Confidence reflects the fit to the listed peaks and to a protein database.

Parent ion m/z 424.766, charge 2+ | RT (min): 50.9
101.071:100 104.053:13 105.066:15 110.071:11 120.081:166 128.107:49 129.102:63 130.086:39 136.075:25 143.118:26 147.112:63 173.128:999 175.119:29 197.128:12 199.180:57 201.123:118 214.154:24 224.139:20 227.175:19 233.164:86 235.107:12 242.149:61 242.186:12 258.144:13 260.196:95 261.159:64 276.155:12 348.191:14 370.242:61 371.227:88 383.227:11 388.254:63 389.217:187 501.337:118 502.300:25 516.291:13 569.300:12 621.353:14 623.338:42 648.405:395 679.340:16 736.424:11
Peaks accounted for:
  147.112 y_1 +K
  260.196 y_2 +L
  388.254 y_3 +Q
  501.337 y_4 +L
  648.405 y_5 +F
  201.123 b_2 +SI
  348.191 b_3 +F
  129.102 y_1-H2O
  130.086 y_1-NH3
  242.186 y_2-H2O
  370.242 y_3-H2O
  371.227 y_3-NH3
  173.128 a_2
  214.154 internal LQ-CO
  233.164 internal IF-CO
  242.149 internal LQ
  261.159 internal IF
  389.217 internal FLQ
  502.300 internal IFLQ
  101.071 imm. Q
  120.081 imm. F
Best hit: SIFLQLK [firm]
Calculated mass: 847.5167 Da | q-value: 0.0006 | Precursor neutral mass: 847.517 Da | Stretches of unproven order: S1-I2

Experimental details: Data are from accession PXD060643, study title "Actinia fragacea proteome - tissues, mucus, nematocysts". Sample organism: Actinia fragacea. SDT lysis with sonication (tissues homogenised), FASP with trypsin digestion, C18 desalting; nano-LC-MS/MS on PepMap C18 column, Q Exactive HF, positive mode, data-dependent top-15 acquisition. Recorded for this sample: material: nematocysts; extract: SDT buffer protein extract, trypsin digest. Enzymatic digestion was performed using trypsin. Analysis was carried out on Q Exactive HF.